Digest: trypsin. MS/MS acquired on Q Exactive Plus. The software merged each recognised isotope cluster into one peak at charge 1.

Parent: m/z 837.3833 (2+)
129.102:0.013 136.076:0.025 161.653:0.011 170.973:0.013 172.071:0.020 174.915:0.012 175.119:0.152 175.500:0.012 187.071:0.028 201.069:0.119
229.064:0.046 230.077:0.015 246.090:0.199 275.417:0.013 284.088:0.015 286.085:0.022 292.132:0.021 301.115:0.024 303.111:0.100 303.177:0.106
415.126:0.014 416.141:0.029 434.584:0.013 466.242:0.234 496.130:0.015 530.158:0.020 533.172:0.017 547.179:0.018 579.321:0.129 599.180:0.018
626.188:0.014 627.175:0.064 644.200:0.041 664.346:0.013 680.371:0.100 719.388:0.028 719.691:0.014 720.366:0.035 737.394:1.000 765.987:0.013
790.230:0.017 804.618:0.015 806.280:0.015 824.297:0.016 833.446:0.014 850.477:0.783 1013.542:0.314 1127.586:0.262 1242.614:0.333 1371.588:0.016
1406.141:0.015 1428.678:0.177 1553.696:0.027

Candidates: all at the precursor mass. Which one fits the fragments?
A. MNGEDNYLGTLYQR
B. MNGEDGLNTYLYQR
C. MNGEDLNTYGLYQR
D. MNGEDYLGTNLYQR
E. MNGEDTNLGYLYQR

MNGEDNYLGTLYQR, listed as A. The matched b and y ions number 16 for A, 11 for B, 11 for C, 11 for D and 11 for E.

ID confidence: 99%
Peaks accounted for: {"136.076": "imm(Y)", "172.071": "int NG", "175.119": "y1", "187.071": "int GE", "229.064": "b2-NH3", "230.077": "int DN", "246.090": "b2", "286.085": "b3-NH3", "292.132": "int YQ", "301.115": "int NGE", "303.111": "b3", "303.177": "y2", "415.126": "b4-NH3", "416.141": "int NGED", "466.242": "y3", "530.158": "b5-NH3", "547.179": "b5", "579.321": "y4", "644.200": "b6-NH3", "680.371": "y5", "719.388": "y6-H2O", "720.366": "y6-NH3", "737.394": "y6", "806.280": "b7-H2O", "824.297": "b7", "833.446": "y7-NH3", "850.477": "y7", "1013.542": "y8", "1127.586": "y9", "1242.614": "y10", "1371.588": "b12", "1428.678": "y12"}